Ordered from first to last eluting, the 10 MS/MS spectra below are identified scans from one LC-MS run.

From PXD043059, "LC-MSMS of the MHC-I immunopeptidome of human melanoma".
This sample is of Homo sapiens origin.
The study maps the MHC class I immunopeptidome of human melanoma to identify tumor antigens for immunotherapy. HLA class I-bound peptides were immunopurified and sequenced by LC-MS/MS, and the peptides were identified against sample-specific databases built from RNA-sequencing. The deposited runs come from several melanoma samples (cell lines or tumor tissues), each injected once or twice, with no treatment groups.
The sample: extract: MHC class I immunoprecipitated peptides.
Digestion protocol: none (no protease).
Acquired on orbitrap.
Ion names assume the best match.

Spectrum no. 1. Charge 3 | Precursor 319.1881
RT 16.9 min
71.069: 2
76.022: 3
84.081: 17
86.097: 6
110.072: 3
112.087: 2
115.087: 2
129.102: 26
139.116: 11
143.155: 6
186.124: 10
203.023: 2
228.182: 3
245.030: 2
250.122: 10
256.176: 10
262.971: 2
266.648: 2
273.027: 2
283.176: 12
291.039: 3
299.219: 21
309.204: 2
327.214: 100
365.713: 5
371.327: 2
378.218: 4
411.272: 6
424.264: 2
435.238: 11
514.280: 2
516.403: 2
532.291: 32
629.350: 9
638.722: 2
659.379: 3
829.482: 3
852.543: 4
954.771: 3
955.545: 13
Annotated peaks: 84.081 (imm. K-NH3), 112.087 (imm. R-NH3), 186.124 (int. GK), 228.182 (a2), 250.122 (y2), 256.176 (b2), 266.648 (y5 2+), 283.176 (int. PGK), 299.219 (a3), 309.204 (b3-H2O), 327.214 (b3), 378.218 (y3), 411.272 (int. PGKK), 424.264 (b4), 435.238 (y4), 532.291 (y5), 629.350 (y6), 955.545 (prec)
Peptide: RVAPPGKKC - 99%
Monoisotopic mass: 954.5433 Da; Stretches of unproven order: R1-V2, K8-C9

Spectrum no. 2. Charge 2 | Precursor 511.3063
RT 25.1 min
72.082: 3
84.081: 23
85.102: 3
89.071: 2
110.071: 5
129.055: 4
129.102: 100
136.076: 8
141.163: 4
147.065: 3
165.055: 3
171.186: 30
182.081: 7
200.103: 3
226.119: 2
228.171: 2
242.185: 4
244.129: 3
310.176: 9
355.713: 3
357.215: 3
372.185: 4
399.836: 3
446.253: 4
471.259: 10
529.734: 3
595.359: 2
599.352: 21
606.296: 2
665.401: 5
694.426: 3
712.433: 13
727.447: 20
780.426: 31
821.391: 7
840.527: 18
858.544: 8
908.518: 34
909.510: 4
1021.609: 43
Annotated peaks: 72.082 (imm. V), 84.081 (imm. K-NH3), 136.076 (imm. Y), 182.081 (y1), 242.185 (b2), 310.176 (y2), 357.215 (b3), 372.185 (int. DKQ), 446.253 (y7-NH3 2+), 471.259 (int. DKQV), 595.359 (b5-H2O), 665.401 (y5), 694.426 (b6-H2O), 712.433 (b6), 780.426 (y6), 840.527 (b7), 908.518 (y7), 1021.609 (prec)
Peptide: IKDKQVKY - 99%
Monoisotopic mass: 1020.5968 Da; Stretches of unproven order: K4-V6

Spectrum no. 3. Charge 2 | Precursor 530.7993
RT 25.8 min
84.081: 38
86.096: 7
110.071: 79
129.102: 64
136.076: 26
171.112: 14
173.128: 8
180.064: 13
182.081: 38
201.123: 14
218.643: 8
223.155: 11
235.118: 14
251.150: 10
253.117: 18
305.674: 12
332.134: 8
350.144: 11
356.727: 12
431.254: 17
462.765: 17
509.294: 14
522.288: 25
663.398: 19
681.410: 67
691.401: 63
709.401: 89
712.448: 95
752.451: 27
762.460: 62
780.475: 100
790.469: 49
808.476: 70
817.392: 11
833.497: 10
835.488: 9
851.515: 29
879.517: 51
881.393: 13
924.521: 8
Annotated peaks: 84.081 (imm. K-NH3), 110.071 (imm. H), 136.076 (imm. Y), 171.112 (int. VA), 173.128 (int. TV-CO), 182.081 (y1), 201.123 (int. TV), 253.117 (y2), 305.674 (b5 2+), 431.254 (b8-H2O 2+), 509.294 (b4), 522.288 (prec-NH3 2+), 681.410 (a6), 691.401 (b6-H2O), 709.401 (b6), 790.469 (b7-H2O), 808.476 (b7), 851.515 (a8), 879.517 (b8)
Peptide: RSKHTVVAY - 99%
Monoisotopic mass: 1059.5825 Da; Stretches of unproven order: R1-H4

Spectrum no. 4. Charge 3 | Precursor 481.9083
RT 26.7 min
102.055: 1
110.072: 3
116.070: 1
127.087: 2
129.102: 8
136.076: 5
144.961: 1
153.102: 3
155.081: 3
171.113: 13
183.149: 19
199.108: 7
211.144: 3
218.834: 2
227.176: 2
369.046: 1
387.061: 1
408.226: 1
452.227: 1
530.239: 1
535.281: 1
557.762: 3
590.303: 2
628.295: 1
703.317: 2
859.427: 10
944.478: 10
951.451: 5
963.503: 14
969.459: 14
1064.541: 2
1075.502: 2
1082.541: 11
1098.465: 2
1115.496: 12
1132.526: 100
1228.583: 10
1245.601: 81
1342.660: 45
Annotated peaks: 110.072 (imm. H), 136.076 (imm. Y), 171.113 (a2), 183.149 (int. PI-CO), 199.108 (b2), 211.144 (int. PI), 452.227 (y3), 557.762 (y9-H2O 2+), 859.427 (y6), 1075.502 (y8), 1115.496 (y9-NH3), 1132.526 (y9), 1228.583 (y10-NH3), 1245.601 (y10), 1342.660 (y11)
Peptide: TPIGTDRNHNRY - 99%
Monoisotopic mass: 1442.7015 Da; Stretches of unproven order: T5-D6, R7-H9, N10-Y12

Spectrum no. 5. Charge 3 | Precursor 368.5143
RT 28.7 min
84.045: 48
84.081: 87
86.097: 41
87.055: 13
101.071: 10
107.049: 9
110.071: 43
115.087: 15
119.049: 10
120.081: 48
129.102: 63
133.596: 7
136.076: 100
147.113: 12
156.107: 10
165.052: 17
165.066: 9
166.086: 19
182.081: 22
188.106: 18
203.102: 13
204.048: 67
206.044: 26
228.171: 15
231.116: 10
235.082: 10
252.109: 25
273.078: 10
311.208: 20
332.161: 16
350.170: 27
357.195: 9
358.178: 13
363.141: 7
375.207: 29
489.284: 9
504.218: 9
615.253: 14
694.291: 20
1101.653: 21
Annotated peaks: 84.045 (imm. Q-NH3), 84.081 (imm. K-NH3), 87.055 (imm. N), 101.071 (imm. Q), 110.071 (imm. H), 120.081 (imm. F), 166.086 (y1), 188.106 (b3 2+), 228.171 (b2), 311.208 (b3-CH4SO), 357.195 (b3-H2O), 358.178 (b3-NH3), 375.207 (b3), 504.218 (y4), 615.253 (y5-NH3)
Peptide: KVM[Oxidation]PQNHSF - 98%
Monoisotopic mass: 1102.5230 Da; Stretches of unproven order: K1-V2, P4-Q5, N6-S8

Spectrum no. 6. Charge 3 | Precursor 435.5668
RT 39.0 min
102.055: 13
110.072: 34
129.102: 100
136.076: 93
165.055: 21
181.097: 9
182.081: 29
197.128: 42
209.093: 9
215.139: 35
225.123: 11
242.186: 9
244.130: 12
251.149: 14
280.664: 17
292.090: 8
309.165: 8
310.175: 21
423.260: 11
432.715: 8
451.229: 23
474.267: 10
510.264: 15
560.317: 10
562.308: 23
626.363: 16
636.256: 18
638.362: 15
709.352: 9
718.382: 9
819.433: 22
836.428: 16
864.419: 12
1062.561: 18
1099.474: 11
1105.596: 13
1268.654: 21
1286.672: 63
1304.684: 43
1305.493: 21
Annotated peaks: 102.055 (a1), 110.072 (imm. H), 136.076 (imm. Y), 182.081 (y1), 215.139 (a2), 225.123 (b2-H2O), 242.186 (int. LK), 244.130 (int. DK), 251.149 (int. HL), 280.664 (y4 2+), 310.175 (y2), 423.260 (y3), 432.715 (b8-H2O 2+), 474.267 (y8 2+), 560.317 (y4), 562.308 (b10 2+), 718.382 (y6), 819.433 (y7), 864.419 (b8-H2O), 1062.561 (y9), 1105.596 (b10-H2O), 1304.684 (prec)
Peptide: ELDKTGTHLKY - 99%
Monoisotopic mass: 1303.6772 Da; Stretches of unproven order: E1-L2, G6-T7

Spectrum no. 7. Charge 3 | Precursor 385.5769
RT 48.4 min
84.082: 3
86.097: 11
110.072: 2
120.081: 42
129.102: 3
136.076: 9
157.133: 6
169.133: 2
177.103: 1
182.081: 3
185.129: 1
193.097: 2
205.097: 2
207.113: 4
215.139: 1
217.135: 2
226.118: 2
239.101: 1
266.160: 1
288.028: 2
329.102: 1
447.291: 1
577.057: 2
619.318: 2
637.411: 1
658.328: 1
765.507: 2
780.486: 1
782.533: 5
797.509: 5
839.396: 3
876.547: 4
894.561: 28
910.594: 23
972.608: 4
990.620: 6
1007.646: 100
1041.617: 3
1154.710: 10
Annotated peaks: 84.082 (imm. K-NH3), 86.097 (imm. L/I), 120.081 (imm. F), 217.135 (a2), 226.118 (int. PQ), 447.291 (y7-NH3 2+), 637.411 (y5-NH3), 765.507 (y6-NH3), 782.533 (y6), 910.594 (y7), 990.620 (y8-NH3), 1007.646 (y8), 1154.710 (prec)
Peptide: FPQKLRPRL - 90%
Monoisotopic mass: 1153.7084 Da; Stretches of unproven order: K4-L9

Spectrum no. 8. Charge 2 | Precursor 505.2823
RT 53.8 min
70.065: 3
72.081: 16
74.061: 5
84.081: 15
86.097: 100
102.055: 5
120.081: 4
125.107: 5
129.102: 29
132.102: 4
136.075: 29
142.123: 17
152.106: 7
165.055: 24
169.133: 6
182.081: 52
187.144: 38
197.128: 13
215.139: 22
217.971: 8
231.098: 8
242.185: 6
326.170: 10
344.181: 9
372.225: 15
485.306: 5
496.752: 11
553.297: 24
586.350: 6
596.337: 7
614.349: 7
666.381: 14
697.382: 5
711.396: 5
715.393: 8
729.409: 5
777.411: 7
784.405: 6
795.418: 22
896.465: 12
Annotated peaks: 72.081 (imm. V), 74.061 (imm. T), 84.081 (imm. K-NH3), 86.097 (imm. L/I), 102.055 (imm. E), 136.075 (imm. Y), 182.081 (y1), 187.144 (a2), 197.128 (b2-H2O), 215.139 (b2), 231.098 (int. TE), 242.185 (int. IK), 326.170 (b3-H2O), 344.181 (b3), 372.225 (int. KGSV), 553.297 (y5), 666.381 (y6), 711.396 (b7-H2O), 729.409 (b7), 777.411 (y7-H2O), 795.418 (y7), 896.465 (y8)
Peptide: LTEIKGSVY - 99%
Monoisotopic mass: 1008.5492 Da; Stretches of unproven order: K5-S7

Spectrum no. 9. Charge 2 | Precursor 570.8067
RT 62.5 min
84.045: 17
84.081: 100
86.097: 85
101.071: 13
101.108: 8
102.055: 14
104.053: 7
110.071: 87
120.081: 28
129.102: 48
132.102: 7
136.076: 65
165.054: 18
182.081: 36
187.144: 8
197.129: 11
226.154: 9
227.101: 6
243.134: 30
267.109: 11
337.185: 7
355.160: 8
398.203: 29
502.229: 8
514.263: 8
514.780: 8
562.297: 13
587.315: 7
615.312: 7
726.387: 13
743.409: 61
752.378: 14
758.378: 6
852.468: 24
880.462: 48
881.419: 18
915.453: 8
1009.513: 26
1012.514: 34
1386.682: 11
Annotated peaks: 84.045 (imm. E-H2O), 84.081 (imm. K-NH3), 86.097 (imm. L/I), 101.071 (imm. Q), 101.108 (a1), 102.055 (imm. E), 110.071 (imm. H), 120.081 (imm. F), 132.102 (y1), 226.154 (b2), 227.101 (int. PE), 243.134 (y2-H2O), 267.109 (int. HE), 337.185 (b3-H2O), 355.160 (int. PEQ), 398.203 (y3), 502.229 (int. PEQF), 562.297 (prec-NH3 2+), 615.312 (int. PEQFL), 726.387 (b6-NH3), 743.409 (b6), 852.468 (a7), 880.462 (b7), 915.453 (y7), 1009.513 (b8), 1012.514 (y8)
Peptide: KPEQFLHEL - 99%
Monoisotopic mass: 1139.5975 Da; Stretches of unproven order: E3-L6

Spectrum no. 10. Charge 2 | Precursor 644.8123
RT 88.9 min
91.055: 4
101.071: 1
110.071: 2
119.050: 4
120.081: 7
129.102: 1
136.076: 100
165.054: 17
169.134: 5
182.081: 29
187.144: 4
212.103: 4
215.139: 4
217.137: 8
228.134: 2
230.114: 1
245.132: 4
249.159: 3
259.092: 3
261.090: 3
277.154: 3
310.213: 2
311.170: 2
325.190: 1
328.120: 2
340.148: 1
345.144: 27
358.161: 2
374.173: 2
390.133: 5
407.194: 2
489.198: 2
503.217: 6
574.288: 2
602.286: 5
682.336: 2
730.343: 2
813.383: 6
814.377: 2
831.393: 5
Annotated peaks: 101.071 (imm. Q), 136.076 (imm. Y), 182.081 (y1), 187.144 (int. TL-CO), 212.103 (int. QT-H2O), 215.139 (int. TL), 217.137 (a2), 228.134 (int. VQ), 230.114 (int. QT), 245.132 (b2), 249.159 (int. LY-CO), 259.092 (int. EE), 261.090 (int. ME), 277.154 (int. LY), 340.148 (int. EEV-H2O), 345.144 (y2), 358.161 (int. EEV), 374.173 (b3), 390.133 (int. MEE), 489.198 (int. MEEV), 503.217 (b4), 574.288 (a5), 602.286 (b5), 730.343 (b6), 813.383 (b7-H2O), 831.393 (b7)
Peptide: LMEEVQTLYY - 99%
Monoisotopic mass: 1287.6057 Da; Stretches of unproven order: L1-M2